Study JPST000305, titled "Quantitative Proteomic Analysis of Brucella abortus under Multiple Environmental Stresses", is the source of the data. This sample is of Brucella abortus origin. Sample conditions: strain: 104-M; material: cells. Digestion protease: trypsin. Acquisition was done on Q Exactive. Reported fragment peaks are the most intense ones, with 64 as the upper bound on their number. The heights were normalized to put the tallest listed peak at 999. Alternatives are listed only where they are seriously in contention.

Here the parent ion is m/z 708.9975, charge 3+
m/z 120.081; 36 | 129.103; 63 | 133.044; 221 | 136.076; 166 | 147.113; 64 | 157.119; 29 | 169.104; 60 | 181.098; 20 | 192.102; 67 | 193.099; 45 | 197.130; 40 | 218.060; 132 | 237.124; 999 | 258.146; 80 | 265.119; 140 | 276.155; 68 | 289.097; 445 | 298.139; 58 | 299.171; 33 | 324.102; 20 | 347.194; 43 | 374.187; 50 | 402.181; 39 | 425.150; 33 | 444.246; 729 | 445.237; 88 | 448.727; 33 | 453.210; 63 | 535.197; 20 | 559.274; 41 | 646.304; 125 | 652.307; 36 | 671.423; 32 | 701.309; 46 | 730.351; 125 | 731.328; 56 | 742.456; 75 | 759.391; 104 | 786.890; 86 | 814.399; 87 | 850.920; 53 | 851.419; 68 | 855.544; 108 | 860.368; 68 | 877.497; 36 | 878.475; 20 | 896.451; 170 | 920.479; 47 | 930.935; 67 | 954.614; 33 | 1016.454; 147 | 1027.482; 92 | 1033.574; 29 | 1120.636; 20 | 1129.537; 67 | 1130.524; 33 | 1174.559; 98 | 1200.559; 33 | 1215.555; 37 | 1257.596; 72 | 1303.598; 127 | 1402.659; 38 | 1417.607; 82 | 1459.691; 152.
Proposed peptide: TYC[Carbamidomethyl]GAIGVEFMHISDPAEK [0.99]
Chemical formula: C93H141N23O30S2
Monoisotopic mass: 2123.9656 Da
Precursor mass error: +2.4 ppm
Intensity explained: 76%
Backbone bonds with an ion: 16 of 18
From protein: 2-oxoglutarate dehydrogenase E1 component (sucA, Q57AX5)
Protein positions: 205-223
Precursor neutral mass: 2123.971 Da
Stretches of unproven order: T1-Y2, G4-A5
Assignments: 120.081 [imm. F], 129.103 [y1-H2O], 133.044 [imm. C(cam)], 136.076 [imm. Y], 147.113 [y1], 218.060 [internal C[Carbamidomethyl]G], 237.124 [a2], 258.146 [y2-H2O], 265.119 [b2], 276.155 [y2], 289.097 [internal C[Carbamidomethyl]GA], 298.139 [internal PAE], 299.171 [internal GAIG], 324.102 [internal YC[Carbamidomethyl]], 347.194 [y3], 402.181 [internal C[Carbamidomethyl]GAI], 425.150 [b3], 444.246 [y4], 448.727 [y8++], 453.210 [internal HISD], 535.197 [b5-H2O], 559.274 [y5], 646.304 [y6], 652.307 [y11++], 730.351 [y13++], 759.391 [y7], 786.890 [y14++], 850.920 [y16++], 851.419 [y16++ iso1], 896.451 [y8], 930.935 [y17++], 1027.482 [y9], 1174.559 [y10], 1303.598 [y11], 1402.659 [y12], 1459.691 [y13]